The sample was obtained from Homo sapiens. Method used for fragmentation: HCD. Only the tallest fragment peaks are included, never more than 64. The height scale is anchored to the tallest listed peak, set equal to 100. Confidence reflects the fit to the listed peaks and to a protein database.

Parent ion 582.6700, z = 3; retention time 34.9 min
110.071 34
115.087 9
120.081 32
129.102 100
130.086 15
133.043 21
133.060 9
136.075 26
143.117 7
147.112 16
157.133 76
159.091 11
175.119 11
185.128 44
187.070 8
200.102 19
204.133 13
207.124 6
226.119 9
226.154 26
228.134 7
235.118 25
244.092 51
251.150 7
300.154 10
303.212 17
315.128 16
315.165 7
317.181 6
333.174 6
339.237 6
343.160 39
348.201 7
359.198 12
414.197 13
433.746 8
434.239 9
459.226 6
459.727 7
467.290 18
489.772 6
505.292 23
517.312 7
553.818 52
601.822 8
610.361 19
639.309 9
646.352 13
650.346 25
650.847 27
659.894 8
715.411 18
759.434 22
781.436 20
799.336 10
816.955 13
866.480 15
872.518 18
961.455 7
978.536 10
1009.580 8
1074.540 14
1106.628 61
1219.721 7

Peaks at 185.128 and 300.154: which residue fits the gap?
Taking the difference yields 115.026, in agreement with aspartate (D), residue mass 115.027.

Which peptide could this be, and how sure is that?
LADQVLPHLLEVDRK
Match probability: 99%
Close rivals: none in contention

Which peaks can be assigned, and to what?
imm H	110.071
y1-H2O	129.102
y1-NH3	130.086
y1	147.112
a2	157.133
b2	185.128
int(AD)	187.070
int(PH-CO)	207.124
int(QV)	228.134
int(PH)	235.118
int(DQ)	244.092
int(HL)	251.150
b3	300.154
y2	303.212
int(ADQ)	315.128
y5-NH3²⁺	315.165
int(DQV)	343.160
int(LPH)	348.201
int(ADQV)	414.197
y8²⁺	505.292
y4	517.312
y9²⁺	553.818
y10²⁺	610.361
y5	646.352
y11²⁺	659.894
y12-NH3²⁺	715.411
y6	759.434
y13²⁺	781.436
y14²⁺	816.955
y7	872.518
y8	1009.580
y9	1106.628
y10	1219.721

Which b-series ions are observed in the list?
b2 and b3.

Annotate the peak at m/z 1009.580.
The ion observed at m/z 1009.580 is y8. It represents the last 8 residues (HLLEVDRK), charge 1+.

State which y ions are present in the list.
y1, y2, y4, y5, y6, y7, y8, y9, y10, y11, y13 and y14.

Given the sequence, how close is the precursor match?
With a calculated m/z of 582.6685, the error comes to +2.6 ppm.